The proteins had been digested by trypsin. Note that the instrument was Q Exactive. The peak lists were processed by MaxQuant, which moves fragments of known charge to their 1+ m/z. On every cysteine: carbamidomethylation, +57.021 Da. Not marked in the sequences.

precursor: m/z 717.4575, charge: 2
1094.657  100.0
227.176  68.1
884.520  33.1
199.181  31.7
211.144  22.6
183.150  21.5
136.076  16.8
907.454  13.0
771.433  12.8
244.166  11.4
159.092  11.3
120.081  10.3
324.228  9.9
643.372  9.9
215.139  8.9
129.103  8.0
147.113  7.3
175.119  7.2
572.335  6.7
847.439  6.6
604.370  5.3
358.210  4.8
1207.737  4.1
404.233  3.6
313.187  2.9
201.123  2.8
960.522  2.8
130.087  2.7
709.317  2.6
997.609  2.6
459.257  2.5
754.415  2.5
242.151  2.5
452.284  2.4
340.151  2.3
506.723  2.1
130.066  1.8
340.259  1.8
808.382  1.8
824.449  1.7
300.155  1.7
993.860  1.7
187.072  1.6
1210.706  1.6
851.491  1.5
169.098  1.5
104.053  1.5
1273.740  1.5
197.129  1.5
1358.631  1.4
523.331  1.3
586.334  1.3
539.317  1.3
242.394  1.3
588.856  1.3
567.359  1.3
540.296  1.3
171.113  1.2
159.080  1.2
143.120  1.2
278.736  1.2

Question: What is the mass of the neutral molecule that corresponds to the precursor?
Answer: Applying (m/z − 1.00728) × 2 yields 1432.900 Da.

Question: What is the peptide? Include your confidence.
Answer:
  ILLPILQALTNPK - 99%

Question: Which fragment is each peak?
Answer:
- y1-H2O, 129.103
- y1-NH3, 130.087
- y1, 147.113
- internal-LP-CO, 183.150
- internal-LT-H2O, 197.129
- a2, 199.181
- internal-LP, 211.144
- internal-LT, 215.139
- b2, 227.176
- internal-LQ, 242.151
- y2, 244.166
- y6-H2O++, 313.187
- internal-LLP, 324.228
- b3, 340.259
- y3, 358.210
- internal-PILQ, 452.284
- y4, 459.257
- y10-NH3++, 539.317
- y5, 572.335
- y11++, 604.370
- y6, 643.372
- y7-NH3, 754.415
- y7, 771.433
- y8, 884.520
- y9, 997.609
- y10, 1094.657
- y11, 1207.737

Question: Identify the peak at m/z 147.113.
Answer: It is y1 at m/z 147.113: the last residue (K), charge 1+.

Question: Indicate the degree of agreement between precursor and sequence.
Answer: With a calculated m/z of 717.4581, the error comes to -0.9 ppm.

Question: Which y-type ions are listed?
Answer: y1, y2, y3, y4, y5, y6, y7, y8, y9, y10 and y11.

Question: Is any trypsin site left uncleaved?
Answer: Zero.